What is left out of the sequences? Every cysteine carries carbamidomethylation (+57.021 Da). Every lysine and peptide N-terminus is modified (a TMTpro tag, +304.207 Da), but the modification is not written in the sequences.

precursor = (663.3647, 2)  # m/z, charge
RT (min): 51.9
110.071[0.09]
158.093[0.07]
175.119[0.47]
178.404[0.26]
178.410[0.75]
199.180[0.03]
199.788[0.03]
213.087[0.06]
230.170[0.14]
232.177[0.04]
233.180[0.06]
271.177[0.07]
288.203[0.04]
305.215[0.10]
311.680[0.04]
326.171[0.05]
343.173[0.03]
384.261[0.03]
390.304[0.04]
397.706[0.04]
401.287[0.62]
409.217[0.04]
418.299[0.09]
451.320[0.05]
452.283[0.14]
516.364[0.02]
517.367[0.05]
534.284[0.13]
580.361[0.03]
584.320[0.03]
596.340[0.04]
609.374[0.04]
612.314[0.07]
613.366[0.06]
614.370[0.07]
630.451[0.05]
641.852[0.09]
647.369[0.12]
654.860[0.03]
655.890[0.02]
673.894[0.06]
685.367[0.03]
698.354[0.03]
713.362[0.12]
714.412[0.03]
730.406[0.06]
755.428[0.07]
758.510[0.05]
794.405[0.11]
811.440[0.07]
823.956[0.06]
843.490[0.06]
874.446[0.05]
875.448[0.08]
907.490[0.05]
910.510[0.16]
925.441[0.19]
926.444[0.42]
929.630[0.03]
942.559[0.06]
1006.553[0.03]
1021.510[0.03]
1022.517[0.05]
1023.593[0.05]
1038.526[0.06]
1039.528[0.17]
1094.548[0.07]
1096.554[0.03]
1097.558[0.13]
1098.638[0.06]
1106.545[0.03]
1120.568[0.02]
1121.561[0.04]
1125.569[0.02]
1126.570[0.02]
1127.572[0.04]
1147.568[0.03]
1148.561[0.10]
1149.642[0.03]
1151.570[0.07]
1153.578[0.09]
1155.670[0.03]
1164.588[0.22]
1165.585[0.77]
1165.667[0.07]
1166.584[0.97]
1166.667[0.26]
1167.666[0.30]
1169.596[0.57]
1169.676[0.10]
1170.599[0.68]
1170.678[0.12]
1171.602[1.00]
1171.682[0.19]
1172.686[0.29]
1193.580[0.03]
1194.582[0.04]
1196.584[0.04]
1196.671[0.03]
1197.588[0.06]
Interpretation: FCTPDLLR (confidence 99%)
Elemental formula: C53[13C]7H97N13[15N]2O16S
Mass error: +1.1 ppm
Backbone bonds with an ion: 6 of 7
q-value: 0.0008
Protein: Cilia- and flagella-associated protein 418 (CFAP418, Q96NL8)
Position in protein: 16-23
Taxon: Homo sapiens
Marked peaks:
158.093  y1-NH3
175.119  y1
271.177  y2-NH3
288.203  y2
305.215  cleaved tag
384.261  y3-NH3
401.287  y3
452.283  b1
584.320  a2
596.340  y5-NH3
612.314  b2
613.366  y5
685.367  a3
713.362  b3
714.412  y6
874.446  y7
925.441  b5
1038.526  b6

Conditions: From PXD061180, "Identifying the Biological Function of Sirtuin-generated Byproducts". Organism: Homo sapiens. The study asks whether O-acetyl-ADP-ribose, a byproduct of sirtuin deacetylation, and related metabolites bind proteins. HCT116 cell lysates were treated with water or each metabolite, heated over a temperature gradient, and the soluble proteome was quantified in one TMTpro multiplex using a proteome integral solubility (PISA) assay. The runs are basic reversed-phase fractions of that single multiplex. The sample: strain: HCT116; material: cell lysate; extract: soluble fraction after 48-58 °C heat gradient; multiplexed treatments: water control, O-acetyl-ADP-ribose, ADP-ribose, nicotinamide, NAD, AMP (1 mM each). The protein sample was treated with trypsin for digestion. Measured on Orbitrap Fusion Lumos (HCD).